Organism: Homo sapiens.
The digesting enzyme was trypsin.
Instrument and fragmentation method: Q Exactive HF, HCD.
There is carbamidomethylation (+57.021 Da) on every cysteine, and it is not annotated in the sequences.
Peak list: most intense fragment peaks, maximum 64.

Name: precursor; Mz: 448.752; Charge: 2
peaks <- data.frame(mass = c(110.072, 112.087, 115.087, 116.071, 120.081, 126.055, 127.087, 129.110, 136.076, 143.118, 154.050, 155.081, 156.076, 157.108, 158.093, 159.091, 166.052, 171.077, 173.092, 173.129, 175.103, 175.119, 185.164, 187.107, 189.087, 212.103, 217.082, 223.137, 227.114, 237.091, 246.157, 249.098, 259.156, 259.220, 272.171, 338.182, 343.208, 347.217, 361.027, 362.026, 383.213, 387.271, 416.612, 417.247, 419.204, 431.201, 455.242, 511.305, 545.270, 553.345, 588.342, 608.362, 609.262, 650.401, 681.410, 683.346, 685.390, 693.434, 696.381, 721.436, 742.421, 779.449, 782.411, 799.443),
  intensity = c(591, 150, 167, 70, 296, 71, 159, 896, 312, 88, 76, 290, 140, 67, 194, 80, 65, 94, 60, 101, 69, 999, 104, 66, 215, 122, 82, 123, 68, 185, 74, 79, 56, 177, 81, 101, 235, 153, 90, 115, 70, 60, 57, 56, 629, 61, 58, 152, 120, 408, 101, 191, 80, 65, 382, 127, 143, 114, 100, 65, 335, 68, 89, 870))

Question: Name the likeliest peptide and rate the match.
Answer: PGGPSNVLR (99%)

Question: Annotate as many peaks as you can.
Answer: y1 (175.119) | y3 (387.271) | y5 (588.342) | y7 (742.421) | y8 (799.443) | b2 (155.081) | b3 (212.103) | y1-H2O (157.108) | y1-NH3 (158.093) | y8-NH3 (782.411) | a2 (127.087) | immonium R-NH3 (112.087)